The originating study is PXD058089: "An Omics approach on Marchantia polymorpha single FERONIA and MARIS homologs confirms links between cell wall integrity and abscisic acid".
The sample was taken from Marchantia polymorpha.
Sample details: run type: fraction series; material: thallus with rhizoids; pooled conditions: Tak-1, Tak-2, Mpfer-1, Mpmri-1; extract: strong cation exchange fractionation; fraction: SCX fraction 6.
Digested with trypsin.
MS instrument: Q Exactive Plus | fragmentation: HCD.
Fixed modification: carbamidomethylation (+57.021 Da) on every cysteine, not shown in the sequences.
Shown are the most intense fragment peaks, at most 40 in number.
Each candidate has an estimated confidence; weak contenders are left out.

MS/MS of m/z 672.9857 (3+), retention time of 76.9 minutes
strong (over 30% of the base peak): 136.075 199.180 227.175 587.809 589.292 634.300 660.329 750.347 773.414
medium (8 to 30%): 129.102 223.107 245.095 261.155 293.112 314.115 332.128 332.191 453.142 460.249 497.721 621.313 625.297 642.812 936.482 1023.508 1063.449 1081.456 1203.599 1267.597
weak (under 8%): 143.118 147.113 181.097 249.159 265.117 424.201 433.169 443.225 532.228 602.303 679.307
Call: LLYECAPM(+15.99)SYLAEQAGGK
Certainty: near certain
Alternative assignments: none
Mods: oxidation on M8; Elemental formula: C88H137N21O29S2; Monoisotopic mass: 2015.9333 Da; Bonds covered: 12 of 17; Protein match: fructose-bisphosphatase (AXG93_2015s1180, A0A176W444); Taxon: Marchantia polymorpha; Measured neutral mass: 2015.935 Da; Stretches of unproven order: Y3-C5, P7-M8
Marked peaks:
m/z 147.113: y1
m/z 261.155: y3
m/z 332.191: y4
m/z 460.249: y5
m/z 589.292: y6
m/z 660.329: y7
m/z 773.414: y8
m/z 936.482: y9
m/z 1023.508: y10
m/z 1267.597: y12
m/z 634.300: y12 2+
m/z 227.175: b2
m/z 679.307: b5
m/z 750.347: b6
m/z 1081.456: b9
m/z 129.102: y1-H2O
m/z 443.225: y5-NH3
m/z 1203.599: y12-CH4SO
m/z 602.303: y12-CH4SO 2+
m/z 625.297: y12-H2O 2+
m/z 1063.449: b9-H2O
m/z 199.180: a2
m/z 245.095: internal-PM(+15.99)
m/z 265.117: internal-YE-CO
m/z 293.112: internal-YE
m/z 314.115: internal-PM(+15.99)S-H2O
m/z 332.128: internal-PM(+15.99)S
m/z 453.142: internal-YEC
m/z 136.075: Imm-Y